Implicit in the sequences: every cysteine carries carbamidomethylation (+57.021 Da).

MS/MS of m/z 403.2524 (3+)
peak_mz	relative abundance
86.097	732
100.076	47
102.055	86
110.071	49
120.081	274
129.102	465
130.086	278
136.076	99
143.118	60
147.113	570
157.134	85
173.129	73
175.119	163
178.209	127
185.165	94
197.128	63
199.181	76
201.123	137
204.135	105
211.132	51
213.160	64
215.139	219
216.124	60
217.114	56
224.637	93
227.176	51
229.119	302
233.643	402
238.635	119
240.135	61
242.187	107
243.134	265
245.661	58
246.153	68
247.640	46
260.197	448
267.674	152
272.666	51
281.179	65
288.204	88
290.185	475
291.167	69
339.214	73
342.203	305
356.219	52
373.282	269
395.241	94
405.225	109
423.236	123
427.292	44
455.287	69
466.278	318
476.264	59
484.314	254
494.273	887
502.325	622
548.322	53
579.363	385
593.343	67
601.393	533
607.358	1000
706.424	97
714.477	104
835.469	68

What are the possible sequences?
IHKN[Deamidated]LLN[Deamidated]LLK (prob. 99%)

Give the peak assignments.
[(147.11, "y1"), (260.20, "y2"), (373.28, "y3"), (601.39, "y5"), (714.48, "y6"), (494.27, "b4"), (247.64, "b4^2"), (607.36, "b5"), (835.47, "b7"), (129.10, "y1-H2O"), (130.09, "y1-NH3"), (242.19, "y2-H2O"), (476.26, "b4-H2O"), (238.64, "b4-H2O^2"), (466.28, "a4"), (579.36, "a5"), (199.18, "int. LL-CO"), (201.12, "int. N[Deamidated]L-CO"), (227.18, "int. LL"), (229.12, "int. N[Deamidated]L"), (342.20, "int. N[Deamidated]LL"), (455.29, "int. LLN[Deamidated]L"), (86.10, "imm. L/I"), (110.07, "imm. H")]